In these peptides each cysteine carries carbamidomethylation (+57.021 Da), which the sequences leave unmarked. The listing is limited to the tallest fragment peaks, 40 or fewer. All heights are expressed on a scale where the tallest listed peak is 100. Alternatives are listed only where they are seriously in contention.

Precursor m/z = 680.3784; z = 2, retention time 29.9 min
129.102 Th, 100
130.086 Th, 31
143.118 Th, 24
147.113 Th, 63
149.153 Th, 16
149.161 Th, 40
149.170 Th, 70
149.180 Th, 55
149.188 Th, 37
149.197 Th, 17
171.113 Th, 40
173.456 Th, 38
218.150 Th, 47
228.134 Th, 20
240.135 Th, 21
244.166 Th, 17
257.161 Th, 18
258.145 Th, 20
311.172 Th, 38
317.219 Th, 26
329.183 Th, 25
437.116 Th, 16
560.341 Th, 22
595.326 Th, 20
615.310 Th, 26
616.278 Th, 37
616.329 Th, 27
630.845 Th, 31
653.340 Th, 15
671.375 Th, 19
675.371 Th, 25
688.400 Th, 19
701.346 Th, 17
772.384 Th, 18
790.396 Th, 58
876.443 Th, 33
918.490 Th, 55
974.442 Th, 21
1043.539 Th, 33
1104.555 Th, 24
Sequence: VAGTIKN(+0.98)DKDVAK
Assignment confidence: 0.99
Elemental formula: C58H102N16O21 | Precursor mass error: +1.3 ppm | Bonds covered: 11 of 12 | Protein match: AbgT transporter family (ydaH, D5RD76) | Location: 324-336 | Species: Fusobacterium nucleatum | Precursor neutral mass: 1358.742 Da
Labelled peaks: 129.102 y1-H2O; 147.113 y1; 790.396 y7; 918.490 y8; 218.150 y2; 171.113 b2; 311.172 b4-H2O; 1043.539 b10; 630.845 y12 2+; 130.086 y1-NH3; 317.219 y3; 329.183 b4; 675.371 y6; 143.118 a2; 560.341 y5; 595.326 y11 2+; 228.134 b3; 671.375 prec-H2O 2+; 772.384 y7-H2O

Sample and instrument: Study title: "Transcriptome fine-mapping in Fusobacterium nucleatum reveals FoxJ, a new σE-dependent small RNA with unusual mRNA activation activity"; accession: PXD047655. Material from Fusobacterium nucleatum subsp. nucleatum ATCC 23726 was analysed. Recorded for this sample: strain: ATCC 23726; material: cells; genome: NZ_CP028109.1. For digestion, trypsin was used. Note that the data were acquired on Orbitrap Fusion with HCD fragmentation.